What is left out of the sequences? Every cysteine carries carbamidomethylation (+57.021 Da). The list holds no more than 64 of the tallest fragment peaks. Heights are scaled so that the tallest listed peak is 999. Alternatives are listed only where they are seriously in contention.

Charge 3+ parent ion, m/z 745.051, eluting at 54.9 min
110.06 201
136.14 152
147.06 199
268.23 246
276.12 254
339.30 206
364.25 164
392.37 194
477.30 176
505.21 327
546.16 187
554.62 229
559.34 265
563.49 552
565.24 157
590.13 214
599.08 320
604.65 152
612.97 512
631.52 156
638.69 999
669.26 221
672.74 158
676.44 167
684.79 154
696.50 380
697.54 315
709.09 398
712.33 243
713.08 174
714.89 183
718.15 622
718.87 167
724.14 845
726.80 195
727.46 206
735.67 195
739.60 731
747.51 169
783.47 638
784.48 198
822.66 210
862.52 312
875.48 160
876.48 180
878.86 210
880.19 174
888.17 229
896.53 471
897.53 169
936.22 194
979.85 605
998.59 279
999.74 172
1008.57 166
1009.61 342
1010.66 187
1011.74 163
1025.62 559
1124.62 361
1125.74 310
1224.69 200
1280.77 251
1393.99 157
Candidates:
1. M[+15.9949]QSNLHILGDVLLSHSSTHK (99%)
Molecular formula: C95H157N29O31S; Calculated mass: 2232.1321 Da; Explained intensity: 32%; Bonds covered: 13 of 19; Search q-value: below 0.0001; Order not shown by the fragments: M1-Q2, G9-D10, S16-H19
What each peak is:
y1 147.06
y5 559.34
y6 696.50
y7 783.47
y7++ 392.37
y8 896.53
y9 1009.61
y12 1280.77
y15++ 822.66
y17++ 936.22
y18++ 979.85
b2 276.12
b4 477.30
b6 727.46
b6++ 364.25
b10++ 563.49
b11 1224.69
imm H 110.06
y7 isotope 784.48
y8 isotope 897.53

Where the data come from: Organism of origin: Toxoplasma gondii. The digestion used trypsin. Mass spectrometer: Orbitrap Eclipse. Fragment masses are of low resolution, good to about 0.5 m/z.